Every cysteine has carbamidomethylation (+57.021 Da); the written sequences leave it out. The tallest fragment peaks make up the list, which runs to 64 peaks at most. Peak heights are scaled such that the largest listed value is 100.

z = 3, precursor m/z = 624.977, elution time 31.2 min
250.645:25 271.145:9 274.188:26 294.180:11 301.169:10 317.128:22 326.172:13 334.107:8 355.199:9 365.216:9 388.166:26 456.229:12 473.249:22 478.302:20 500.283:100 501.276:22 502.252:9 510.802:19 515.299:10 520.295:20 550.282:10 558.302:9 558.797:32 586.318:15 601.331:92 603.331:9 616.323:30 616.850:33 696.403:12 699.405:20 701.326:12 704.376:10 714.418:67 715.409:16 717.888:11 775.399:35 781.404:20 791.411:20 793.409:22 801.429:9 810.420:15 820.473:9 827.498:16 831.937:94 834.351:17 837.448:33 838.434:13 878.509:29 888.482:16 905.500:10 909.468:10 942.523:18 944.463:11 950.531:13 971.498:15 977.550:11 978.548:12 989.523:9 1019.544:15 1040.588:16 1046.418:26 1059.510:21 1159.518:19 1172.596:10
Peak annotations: 274.188: y2 +VR; 500.283: y4 +PE; 250.645: y4++; 601.331: y5 +T; 301.169: y5++; 714.418: y6 +L; 827.498: y7 +L; 942.523: y8 +D; 520.295: y9++ +P; 317.128: b3 +MGQ; 388.166: b4 +A; 834.351: b8; 1046.418: b10 +PD; 1159.518: b11 +L; 696.403: y6-H2O; 326.172: int. PDL; 334.107: int. SMD
Proposed peptide: MGQAISMDPDLLTPEVR (99%)
Mods: none; Elemental formula: C79H133N21O27S2; Matched intensity: 38%; Bonds covered: 9 of 16; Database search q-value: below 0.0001; Protein: ABC1 domain protein (MXAN_0725, Q1DED0); Residues: 70-86; Protein's organism: Myxococcus xanthus; Measured neutral mass: 1871.909 Da; Order not shown by the fragments: M1-Q3, I5-D8, P14-E15, V16-R17

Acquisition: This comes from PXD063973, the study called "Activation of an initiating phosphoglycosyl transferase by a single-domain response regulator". This sample is of Myxococcus xanthus DK 1622 origin. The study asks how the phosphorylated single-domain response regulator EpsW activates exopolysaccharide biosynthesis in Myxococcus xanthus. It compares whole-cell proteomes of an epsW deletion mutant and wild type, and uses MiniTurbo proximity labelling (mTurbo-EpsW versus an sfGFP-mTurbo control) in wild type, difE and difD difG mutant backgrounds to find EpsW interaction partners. The protein sample was treated with trypsin for digestion. Mass spectrometer: Orbitrap Exploris 480. Fragmentation method: HCD.